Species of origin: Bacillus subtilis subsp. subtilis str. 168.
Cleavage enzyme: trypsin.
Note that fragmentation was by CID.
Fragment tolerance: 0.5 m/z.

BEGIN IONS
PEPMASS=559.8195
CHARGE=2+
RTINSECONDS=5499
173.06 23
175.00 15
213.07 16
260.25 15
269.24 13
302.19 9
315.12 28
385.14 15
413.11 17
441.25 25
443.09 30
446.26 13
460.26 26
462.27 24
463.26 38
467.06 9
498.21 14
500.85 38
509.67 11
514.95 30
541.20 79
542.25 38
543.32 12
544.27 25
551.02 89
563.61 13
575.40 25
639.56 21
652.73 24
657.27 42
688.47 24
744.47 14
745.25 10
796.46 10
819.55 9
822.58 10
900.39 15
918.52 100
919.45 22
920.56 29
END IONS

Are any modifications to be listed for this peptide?
None.

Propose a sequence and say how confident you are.
SLTELISDLK (0.99)

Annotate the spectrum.
a2 (173.06), y2 (260.25), b3 (302.19), y4 (462.27), b5 (544.27), parent-H2O++ (551.02), y5 (575.40), b6 (657.27), y6 (688.47), b7 (744.47), y8 (918.52), y8 isotope (919.45)

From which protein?
Uncharacterized ATP-dependent helicase YprA (yprA, P50830), residues 5 to 14.

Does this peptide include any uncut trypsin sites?
No.